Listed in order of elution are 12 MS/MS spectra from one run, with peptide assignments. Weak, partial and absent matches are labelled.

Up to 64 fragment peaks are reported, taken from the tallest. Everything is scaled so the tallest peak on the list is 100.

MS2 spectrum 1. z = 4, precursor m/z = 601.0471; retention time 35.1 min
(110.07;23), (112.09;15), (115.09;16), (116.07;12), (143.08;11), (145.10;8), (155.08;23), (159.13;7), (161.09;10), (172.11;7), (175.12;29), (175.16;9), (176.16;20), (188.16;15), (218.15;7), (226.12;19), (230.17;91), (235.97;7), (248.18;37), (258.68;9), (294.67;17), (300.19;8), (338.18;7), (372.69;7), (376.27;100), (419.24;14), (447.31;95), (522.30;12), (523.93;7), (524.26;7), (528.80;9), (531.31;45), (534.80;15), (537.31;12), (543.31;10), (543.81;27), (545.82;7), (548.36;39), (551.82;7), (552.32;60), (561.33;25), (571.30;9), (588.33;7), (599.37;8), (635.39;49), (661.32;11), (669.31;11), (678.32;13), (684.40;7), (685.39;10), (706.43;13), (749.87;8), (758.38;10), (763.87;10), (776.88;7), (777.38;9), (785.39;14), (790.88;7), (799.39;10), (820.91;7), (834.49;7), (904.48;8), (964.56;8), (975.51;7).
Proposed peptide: (tmt)-SRDSS(ph)C(cam)GRPGTPGAASTAK(tmt) (prob. 65%) or (tmt)-SRDSSC(cam)GRPGT(ph)PGAASTAK(tmt) (prob. 20%) or (tmt)-SRDS(ph)SC(cam)GRPGTPGAASTAK(tmt) (prob. 15%)
Identified fragments (first sequence): 112.09 Imm-R-NH3, 226.12 PGA internal, 230.17 whole tag, 294.67 b3(2+), 338.18 b4(2+), 372.69 b5-H3PO4(2+), 376.27 y1, 447.31 y2, 548.36 y3, 571.30 b3-NH3, 588.33 b3, 635.39 y4, 706.43 y5, 763.87 b13-H3PO4(2+), 799.39 b14-H3PO4(2+), 834.49 y7

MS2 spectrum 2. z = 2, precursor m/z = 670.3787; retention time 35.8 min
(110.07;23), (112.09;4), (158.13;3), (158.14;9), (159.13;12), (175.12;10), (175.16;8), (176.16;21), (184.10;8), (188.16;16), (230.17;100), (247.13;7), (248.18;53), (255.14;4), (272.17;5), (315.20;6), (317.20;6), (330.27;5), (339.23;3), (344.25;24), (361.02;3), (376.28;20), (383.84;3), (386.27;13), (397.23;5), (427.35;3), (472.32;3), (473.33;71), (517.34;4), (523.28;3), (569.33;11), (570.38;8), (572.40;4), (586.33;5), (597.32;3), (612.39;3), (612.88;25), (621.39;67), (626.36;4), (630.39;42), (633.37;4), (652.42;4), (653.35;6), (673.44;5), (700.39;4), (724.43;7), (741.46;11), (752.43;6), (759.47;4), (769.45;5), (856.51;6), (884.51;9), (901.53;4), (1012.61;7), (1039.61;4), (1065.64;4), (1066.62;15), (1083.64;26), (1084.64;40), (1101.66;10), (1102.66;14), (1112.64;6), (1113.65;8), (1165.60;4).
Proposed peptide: (tmt)-RGGS(ph)TVPK(tmt) (prob. 98%)
Modifications: a TMT 6/10/11-plex tag on the N-terminus, phosphorylation on S4 and a TMT 6/10/11-plex tag on K8; Calculated mass: 1338.7426 Da; Precursor mass error: +0.2 ppm; Residues whose order the peaks leave open: G2-S4
Identified fragments: 112.09 Imm-R-NH3, 230.17 whole tag, 376.28 y1, 386.27 b1, 472.32 a3, 473.33 y2, 569.33 b4-H3PO4, 572.40 y3, 621.39 precursor-H3PO4(2+), 673.44 y4, 769.45 b6-H3PO4, 856.51 y7-H3PO4

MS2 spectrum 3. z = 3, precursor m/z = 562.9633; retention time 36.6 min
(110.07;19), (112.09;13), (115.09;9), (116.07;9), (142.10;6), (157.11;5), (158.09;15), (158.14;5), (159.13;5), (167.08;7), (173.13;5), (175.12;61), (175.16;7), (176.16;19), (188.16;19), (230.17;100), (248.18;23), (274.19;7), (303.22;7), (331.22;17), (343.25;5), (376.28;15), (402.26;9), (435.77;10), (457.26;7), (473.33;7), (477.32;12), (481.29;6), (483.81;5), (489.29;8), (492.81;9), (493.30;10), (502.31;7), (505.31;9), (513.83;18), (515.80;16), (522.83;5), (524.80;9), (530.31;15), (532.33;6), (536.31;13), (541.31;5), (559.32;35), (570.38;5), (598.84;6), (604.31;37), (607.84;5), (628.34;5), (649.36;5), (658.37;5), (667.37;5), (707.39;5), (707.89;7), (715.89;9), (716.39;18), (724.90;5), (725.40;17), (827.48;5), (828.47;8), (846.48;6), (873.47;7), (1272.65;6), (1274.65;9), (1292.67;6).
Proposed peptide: (tmt)-TASDK(tmt)S(ph)PSTVR (prob. 98%)
Modifications: a TMT 6/10/11-plex tag on the N-terminus, a TMT 6/10/11-plex tag on K5 and phosphorylation on S6; Calculated mass: 1685.8755 Da; Precursor mass error: -4.4 ppm; Residues whose order the peaks leave open: P7-T9
Identified fragments: 112.09 Imm-R-NH3, 157.11 y1-H2O, 158.09 y1-NH3, 175.12 y1, 230.17 whole tag, 274.19 y2, 303.22 a1, 331.22 b1, 402.26 b2, 481.29 b5(2+), 489.29 b3, 493.30 y7-H3PO4(2+), 515.80 b6-H3PO4(2+), 530.31 precursor-H3PO4(3+), 541.31 y5-H2O, 559.32 y5, 604.31 b4, 607.84 b8-H3PO4(2+), 628.34 y6-H3PO4, 658.37 b9-H3PO4(2+)

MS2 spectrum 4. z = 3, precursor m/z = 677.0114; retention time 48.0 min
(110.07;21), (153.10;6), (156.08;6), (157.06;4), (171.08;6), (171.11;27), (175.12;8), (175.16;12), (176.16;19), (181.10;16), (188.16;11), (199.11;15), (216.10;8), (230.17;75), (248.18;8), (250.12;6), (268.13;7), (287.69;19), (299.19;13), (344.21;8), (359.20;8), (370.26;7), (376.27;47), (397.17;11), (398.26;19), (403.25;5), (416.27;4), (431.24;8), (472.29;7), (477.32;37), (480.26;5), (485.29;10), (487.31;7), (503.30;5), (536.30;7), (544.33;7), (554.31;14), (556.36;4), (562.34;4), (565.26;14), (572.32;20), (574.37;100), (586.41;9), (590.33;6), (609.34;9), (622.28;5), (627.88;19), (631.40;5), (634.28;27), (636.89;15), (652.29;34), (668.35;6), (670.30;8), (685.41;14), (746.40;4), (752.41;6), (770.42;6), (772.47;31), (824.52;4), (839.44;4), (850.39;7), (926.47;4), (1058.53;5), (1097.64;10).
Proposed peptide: (tmt)-S(ph)VSSPTSSNTPTPTK(tmt) (prob. 90%) or (tmt)-SVSS(ph)PTSSNTPTPTK(tmt) (prob. 5%)
Modifications: a TMT 6/10/11-plex tag on the N-terminus, phosphorylation on S1 and a TMT 6/10/11-plex tag on K15; Calculated mass: 2028.0182 Da; Precursor mass error: -2.9 ppm; Residues whose order the peaks leave open: V2-S4, P5-T10, P11-T12
Identified fragments (first sequence): 171.11 PT-CO internal, 181.10 PT-H2O internal, 199.11 PT internal, 216.10 NT internal, 230.17 whole tag, 287.69 y3(2+), 376.27 y1, 397.17 b1, 398.26 b2-H3PO4, 477.32 y2, 485.29 b3-H3PO4, 556.36 y3-H2O, 565.26 b3-H2O, 572.32 b4-H3PO4, 574.37 y3, 652.29 b4-H2O, 670.30 b4, 770.42 b6-H3PO4, 772.47 y5, 850.39 b6-H2O, 1058.53 b9-H3PO4

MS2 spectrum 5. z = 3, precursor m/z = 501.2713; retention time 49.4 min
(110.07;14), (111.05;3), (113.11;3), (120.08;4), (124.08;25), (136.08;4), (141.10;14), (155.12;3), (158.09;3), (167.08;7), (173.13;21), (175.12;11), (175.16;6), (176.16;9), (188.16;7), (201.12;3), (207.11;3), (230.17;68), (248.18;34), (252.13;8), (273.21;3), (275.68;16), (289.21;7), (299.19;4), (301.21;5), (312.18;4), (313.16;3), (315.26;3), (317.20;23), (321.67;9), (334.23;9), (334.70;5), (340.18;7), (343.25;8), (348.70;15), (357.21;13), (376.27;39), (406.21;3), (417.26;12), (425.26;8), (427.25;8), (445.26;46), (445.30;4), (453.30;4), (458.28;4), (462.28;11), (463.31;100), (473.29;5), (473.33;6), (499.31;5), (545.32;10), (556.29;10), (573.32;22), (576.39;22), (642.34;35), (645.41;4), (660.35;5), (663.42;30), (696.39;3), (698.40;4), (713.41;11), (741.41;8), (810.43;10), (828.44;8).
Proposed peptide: (tmt)-SQQS(ph)VSLSK(tmt) (prob. 90%) or (tmt)-SQQSVS(ph)LSK(tmt) (prob. 5%)
Modifications: a TMT 6/10/11-plex tag on the N-terminus, phosphorylation on S4 and a TMT 6/10/11-plex tag on K9; Calculated mass: 1500.7955 Da; Precursor mass error: -2.3 ppm; Residues whose order the peaks leave open: S4-V5
Identified fragments (first sequence): 173.13 SL-CO internal, 201.12 SL internal, 230.17 whole tag, 289.21 a1, 317.20 b1, 376.27 y1, 417.26 a2, 427.25 b2-H2O, 445.26 b2, 445.30 y2-H2O, 463.31 y2, 545.32 a3, 556.29 b3-NH3, 573.32 b3, 576.39 y3, 642.34 b4-H3PO4, 645.41 y4-H2O, 663.42 y4, 741.41 b5-H3PO4, 828.44 b6-H3PO4

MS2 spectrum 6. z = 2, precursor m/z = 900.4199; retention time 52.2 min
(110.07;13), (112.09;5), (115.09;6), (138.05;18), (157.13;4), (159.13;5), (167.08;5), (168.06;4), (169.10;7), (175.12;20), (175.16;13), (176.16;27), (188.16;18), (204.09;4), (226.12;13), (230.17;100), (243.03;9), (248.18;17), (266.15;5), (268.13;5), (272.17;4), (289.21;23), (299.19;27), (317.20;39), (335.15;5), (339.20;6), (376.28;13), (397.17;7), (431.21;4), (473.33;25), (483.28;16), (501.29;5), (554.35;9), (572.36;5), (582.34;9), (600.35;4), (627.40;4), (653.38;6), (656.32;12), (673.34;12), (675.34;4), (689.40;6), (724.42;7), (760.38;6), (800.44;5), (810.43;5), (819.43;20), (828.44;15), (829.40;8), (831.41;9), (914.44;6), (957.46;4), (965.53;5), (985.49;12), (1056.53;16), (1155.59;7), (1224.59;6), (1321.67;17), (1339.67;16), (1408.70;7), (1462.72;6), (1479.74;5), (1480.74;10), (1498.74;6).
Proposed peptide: (tmt)-S(ph)PSVAAM(ox)ASPQLC(cam)R (prob. 70%) or (tmt)-SPS(ph)VAAM(ox)ASPQLC(cam)R (prob. 20%)
Identified fragments (first sequence): 112.09 Imm-R-NH3, 175.12 y1, 230.17 whole tag, 335.15 y2, 397.17 b1, 431.21 y3-NH3, 483.28 b3-H3PO4, 582.34 b4-H3PO4, 653.38 b5-H3PO4, 656.32 y5-NH3, 673.34 y5, 724.42 b6-H3PO4, 760.38 y6, 831.41 y7, 914.44 y8-CH4SO, 985.49 y9-CH4SO, 1056.53 y10-CH4SO, 1155.59 y11-CH4SO, 1339.67 y13-CH4SO

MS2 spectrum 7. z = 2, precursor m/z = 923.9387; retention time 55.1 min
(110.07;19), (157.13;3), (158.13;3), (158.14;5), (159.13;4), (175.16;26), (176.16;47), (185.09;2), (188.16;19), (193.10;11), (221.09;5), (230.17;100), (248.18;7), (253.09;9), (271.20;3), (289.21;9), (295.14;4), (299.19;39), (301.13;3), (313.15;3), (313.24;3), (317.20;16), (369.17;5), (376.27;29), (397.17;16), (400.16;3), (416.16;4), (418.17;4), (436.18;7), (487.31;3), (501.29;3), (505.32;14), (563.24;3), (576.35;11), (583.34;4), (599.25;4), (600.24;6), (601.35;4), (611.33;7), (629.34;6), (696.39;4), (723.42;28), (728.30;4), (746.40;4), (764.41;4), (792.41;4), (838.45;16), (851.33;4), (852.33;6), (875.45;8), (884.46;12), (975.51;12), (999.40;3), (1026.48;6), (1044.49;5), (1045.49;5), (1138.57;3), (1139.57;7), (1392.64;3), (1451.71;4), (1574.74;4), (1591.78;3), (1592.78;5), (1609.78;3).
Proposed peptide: (tmt)-S(ph)PSQYHDFAEK(tmt) (prob. 98%)
Modifications: a TMT 6/10/11-plex tag on the N-terminus, phosphorylation on S1 and a TMT 6/10/11-plex tag on K11; Calculated mass: 1845.8704 Da; Precursor mass error: -4.1 ppm; Residues whose order the peaks leave open: P2-Q4
Identified fragments: 110.07 Imm-H, 230.17 whole tag, 295.14 PSQ-H2O internal, 313.15 PSQ internal, 369.17 a1, 376.27 y1, 397.17 b1, 400.16 HDF internal, 416.16 YHD internal, 487.31 y2-H2O, 505.32 y2, 563.24 b3-H2O, 576.35 y3, 611.33 b4-H3PO4, 723.42 y4, 728.30 PSQYHD internal, 838.45 y5, 975.51 y6, 1026.48 b7-H3PO4, 1138.57 y7

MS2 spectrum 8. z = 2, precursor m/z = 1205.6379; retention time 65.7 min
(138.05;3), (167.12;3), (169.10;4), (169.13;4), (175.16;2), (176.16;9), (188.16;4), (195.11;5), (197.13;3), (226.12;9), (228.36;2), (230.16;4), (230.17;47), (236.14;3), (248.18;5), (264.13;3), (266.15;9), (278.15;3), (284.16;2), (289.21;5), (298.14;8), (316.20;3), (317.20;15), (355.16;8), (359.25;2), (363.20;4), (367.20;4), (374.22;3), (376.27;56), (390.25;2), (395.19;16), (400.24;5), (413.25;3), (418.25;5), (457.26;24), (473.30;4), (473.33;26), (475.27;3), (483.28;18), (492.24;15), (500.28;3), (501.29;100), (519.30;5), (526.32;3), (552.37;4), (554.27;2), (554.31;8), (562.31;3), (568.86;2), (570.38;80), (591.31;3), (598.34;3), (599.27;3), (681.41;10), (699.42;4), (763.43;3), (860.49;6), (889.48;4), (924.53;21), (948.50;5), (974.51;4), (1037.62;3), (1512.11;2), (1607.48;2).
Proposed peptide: (tmt)-STTPPPAEPVS(ph)LPQEPPK(tmt) (prob. 80%) or (tmt)-STT(ph)PPPAEPVSLPQEPPK(tmt) (prob. 15%)
Identified fragments (first sequence): 167.12 PP-CO internal, 169.10 PA internal, 169.13 PV-CO internal, 195.11 PP internal, 197.13 PV internal, 226.12 PQ internal, 230.17 whole tag, 266.15 PPA internal, 289.21 a1, 298.14 PAE internal, 317.20 b1, 355.16 PQE internal, 359.25 y1-NH3, 363.20 PPPA internal, 376.27 y1, 390.25 a2, 395.19 PPAE internal, 400.24 b2-H2O, 418.25 b2, 473.33 y2, 492.24 PPPAE internal, 501.29 b3-H2O, 519.30 b3, 552.37 y3-H2O, 570.38 y3, 591.31 PPAEPV internal, 598.34 b4-H2O, 681.41 y4-H2O, 699.42 y4, 924.53 y6, 1037.62 y7

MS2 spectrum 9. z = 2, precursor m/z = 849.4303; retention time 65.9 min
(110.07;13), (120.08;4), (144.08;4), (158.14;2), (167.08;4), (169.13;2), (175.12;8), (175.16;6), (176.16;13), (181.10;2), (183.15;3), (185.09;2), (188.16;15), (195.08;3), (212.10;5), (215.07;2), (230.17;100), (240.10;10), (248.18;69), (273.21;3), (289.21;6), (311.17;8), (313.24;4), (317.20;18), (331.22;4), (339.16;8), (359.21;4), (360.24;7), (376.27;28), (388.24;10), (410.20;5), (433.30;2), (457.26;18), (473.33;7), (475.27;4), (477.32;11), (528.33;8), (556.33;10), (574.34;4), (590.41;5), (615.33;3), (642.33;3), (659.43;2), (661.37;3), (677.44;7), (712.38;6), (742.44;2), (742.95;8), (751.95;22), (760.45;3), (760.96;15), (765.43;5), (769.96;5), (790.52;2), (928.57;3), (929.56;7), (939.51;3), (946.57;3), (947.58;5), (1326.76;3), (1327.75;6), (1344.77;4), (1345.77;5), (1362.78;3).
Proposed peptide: (tmt)-SASVS(ph)S(ph)ISLTK(tmt) (prob. 60%) or (tmt)-SASVSS(ph)IS(ph)LTK(tmt) (prob. 15%) or (tmt)-SAS(ph)VSS(ph)ISLTK(tmt) (prob. 10%) or (tmt)-SAS(ph)VS(ph)SISLTK(tmt) (prob. 10%)
Identified fragments (first sequence): 230.17 whole tag, 289.21 a1, 317.20 b1, 360.24 a2, 376.27 y1, 388.24 b2, 457.26 b3-H2O, 475.27 b3, 477.32 y2, 556.33 b4-H2O, 574.34 b4, 590.41 y3, 659.43 y4-H2O, 677.44 y4, 790.52 y5, 939.51 y6-H2O

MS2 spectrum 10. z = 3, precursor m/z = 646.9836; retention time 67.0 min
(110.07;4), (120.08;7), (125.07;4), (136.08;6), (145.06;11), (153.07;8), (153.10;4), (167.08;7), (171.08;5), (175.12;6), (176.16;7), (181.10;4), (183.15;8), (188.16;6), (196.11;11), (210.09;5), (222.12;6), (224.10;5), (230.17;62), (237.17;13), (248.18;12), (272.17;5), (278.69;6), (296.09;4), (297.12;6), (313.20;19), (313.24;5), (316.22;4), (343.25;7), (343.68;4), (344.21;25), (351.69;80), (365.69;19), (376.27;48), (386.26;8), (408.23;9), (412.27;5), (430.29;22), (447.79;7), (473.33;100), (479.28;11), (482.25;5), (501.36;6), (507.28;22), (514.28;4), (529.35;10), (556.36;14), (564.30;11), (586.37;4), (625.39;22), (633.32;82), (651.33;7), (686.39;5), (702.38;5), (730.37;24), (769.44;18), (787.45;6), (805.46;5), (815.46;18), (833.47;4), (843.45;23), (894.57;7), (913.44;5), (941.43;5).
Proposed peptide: (tmt)-NYGS(ph)PLISGST(ph)PK(tmt) (prob. 90%)
Modifications: a TMT 6/10/11-plex tag on the N-terminus, phosphorylation on S4, phosphorylation on T11 and a TMT 6/10/11-plex tag on K13; Calculated mass: 1937.9307 Da; Precursor mass error: -0.9 ppm; Residues whose order the peaks leave open: S4-L6, I7-T11
Identified fragments: 136.08 Imm-Y, 145.06 SG internal, 230.17 whole tag, 237.17 y2(2+), 278.69 y3-H3PO4(2+), 316.22 a1, 344.21 b1, 376.27 y1, 473.33 y2, 479.28 a2, 507.28 b2, 556.36 y3-H3PO4, 564.30 b3, 633.32 b4-H3PO4, 730.37 b5-H3PO4, 787.45 y6-H3PO4, 843.45 b6-H3PO4, 913.44 a6, 941.43 b6

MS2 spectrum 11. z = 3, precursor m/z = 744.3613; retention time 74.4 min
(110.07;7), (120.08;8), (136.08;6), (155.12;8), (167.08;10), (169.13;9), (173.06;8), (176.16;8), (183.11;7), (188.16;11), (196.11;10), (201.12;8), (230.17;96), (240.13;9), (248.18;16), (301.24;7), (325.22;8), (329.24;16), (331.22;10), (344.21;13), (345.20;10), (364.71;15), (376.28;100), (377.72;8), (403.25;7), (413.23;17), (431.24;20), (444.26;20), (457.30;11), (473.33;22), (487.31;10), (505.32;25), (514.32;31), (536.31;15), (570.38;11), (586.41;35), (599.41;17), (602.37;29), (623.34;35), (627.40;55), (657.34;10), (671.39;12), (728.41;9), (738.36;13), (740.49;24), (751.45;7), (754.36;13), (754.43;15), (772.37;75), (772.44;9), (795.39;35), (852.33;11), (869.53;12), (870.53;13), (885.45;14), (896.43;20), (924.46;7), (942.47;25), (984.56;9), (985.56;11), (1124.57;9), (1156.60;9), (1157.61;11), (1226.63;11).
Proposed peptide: (tmt)-NSPEDLGLS(ph)LTGDSC(cam)K(tmt) (prob. 98%)
Modifications: a TMT 6/10/11-plex tag on the N-terminus, phosphorylation on S9, carbamidomethylation on C15 and a TMT 6/10/11-plex tag on K16; Calculated mass: 2230.0594 Da; Precursor mass error: +1.2 ppm; Residues whose order the peaks leave open: P3-E4, L8-L10
Identified fragments: 230.17 whole tag, 344.21 b1, 376.28 y1, 403.25 a2, 413.23 b2-H2O, 431.24 b2, 536.31 y2, 623.34 y3, 657.34 b4, 738.36 y4, 754.36 b5-H2O, 772.37 b5, 795.39 y5, 885.45 b6, 896.43 y6, 924.46 b7-H2O, 942.47 b7, 1124.57 b9-H3PO4

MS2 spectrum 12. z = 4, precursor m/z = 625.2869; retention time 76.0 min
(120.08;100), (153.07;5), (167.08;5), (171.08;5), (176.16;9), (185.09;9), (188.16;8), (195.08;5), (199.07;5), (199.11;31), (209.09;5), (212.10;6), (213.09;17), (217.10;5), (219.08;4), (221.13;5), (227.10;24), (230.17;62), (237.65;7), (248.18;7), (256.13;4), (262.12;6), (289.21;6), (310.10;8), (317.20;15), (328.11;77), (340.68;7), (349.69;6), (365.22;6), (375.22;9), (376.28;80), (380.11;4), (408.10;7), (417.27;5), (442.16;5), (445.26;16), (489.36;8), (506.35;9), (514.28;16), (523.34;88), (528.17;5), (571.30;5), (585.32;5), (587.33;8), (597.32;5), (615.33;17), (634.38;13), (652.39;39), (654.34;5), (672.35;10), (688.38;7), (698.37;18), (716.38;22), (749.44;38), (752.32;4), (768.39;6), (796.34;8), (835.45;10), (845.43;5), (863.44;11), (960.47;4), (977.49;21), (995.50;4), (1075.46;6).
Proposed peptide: (tmt)-SQS(ph)TTFNPDDMSEPEFK(tmt) (prob. 85%) or (tmt)-SQST(ph)TFNPDDMSEPEFK(tmt) (prob. 10%)
Modifications: a TMT 6/10/11-plex tag on the N-terminus, phosphorylation on S3 and a TMT 6/10/11-plex tag on K17; Calculated mass: 2497.1126 Da; Precursor mass error: +2.4 ppm; Residues whose order the peaks leave open: S3-N7, P8-E13
Identified fragments (first sequence): 120.08 Imm-F, 185.09 PD-CO internal, 199.11 EP-CO internal, 209.09 EP-H2O internal, 212.10 NP internal, 213.09 PD internal, 219.08 MS internal, 227.10 EP internal, 230.17 whole tag, 262.12 FN internal, 289.21 a1, 317.20 b1, 328.11 PDD internal, 375.22 y4(2+), 376.28 y1, 417.27 a2, 442.16 NPDD internal, 445.26 b2, 514.28 b3-H3PO4, 523.34 y2, 615.33 b4-H3PO4, 634.38 y3-H2O, 652.39 y3, 716.38 b5-H3PO4, 749.44 y4, 796.34 b5-H2O, 863.44 b6-H3PO4, 977.49 b7-H3PO4, 1075.46 b7

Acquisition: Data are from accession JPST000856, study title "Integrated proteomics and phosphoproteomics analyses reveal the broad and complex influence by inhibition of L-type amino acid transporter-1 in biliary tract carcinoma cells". Species of origin: Homo sapiens. Conditions of this sample: strain: KKU-100; material: biliary tract cancer cells; extract: IMAC phosphopeptide enrichment. The proteins were cleaved with trypsin. The experiment used Q Exactive as its mass spectrometer.